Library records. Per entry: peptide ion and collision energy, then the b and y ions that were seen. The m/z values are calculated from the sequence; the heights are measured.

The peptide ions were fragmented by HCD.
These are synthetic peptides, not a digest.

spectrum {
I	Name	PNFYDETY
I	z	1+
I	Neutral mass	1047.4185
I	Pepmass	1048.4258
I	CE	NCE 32
867.352 : 50 b7+
766.304 : 70 b6+
637.262 : 330 b5+
527.198 : 30 y4+
522.235 : 140 b4+
359.171 : 869 b3+
212.103 : 999 b2+
182.081 : 40 y1+
}

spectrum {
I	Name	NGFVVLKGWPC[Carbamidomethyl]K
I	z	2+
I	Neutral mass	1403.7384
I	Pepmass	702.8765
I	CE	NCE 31
1258.640 : 10 b11+
1233.681 : 30 y10+
1086.613 : 360 y9+
1001.557 : 100 b9+
987.544 : 529 y8+
888.476 : 380 y7+
815.477 : 70 b8+
775.392 : 280 y6+
647.297 : 360 y5+
645.855 : 80 y11++
630.361 : 30 b6+
617.344 : 100 y10++
590.276 : 80 y4+
543.810 : 120 y9++
517.277 : 130 b5+
494.276 : 50 y8++
444.742 : 20 y7++
418.208 : 300 b4+
404.196 : 859 y3+
319.140 : 999 b3+
307.143 : 140 y2+
172.072 : 260 b2+
147.113 : 130 y1+
}

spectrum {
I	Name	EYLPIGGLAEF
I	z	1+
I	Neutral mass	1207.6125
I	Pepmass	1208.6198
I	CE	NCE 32
916.514 : 140 y9+
914.498 : 70 b9+
843.461 : 100 b8+
803.430 : 999 y8+
730.377 : 230 b7+
706.377 : 40 y7+
673.356 : 40 b6+
616.334 : 30 b5+
593.293 : 100 y6+
503.250 : 220 b4+
406.197 : 160 b3+
366.166 : 70 y3+
295.129 : 80 y2+
293.113 : 410 b2+
}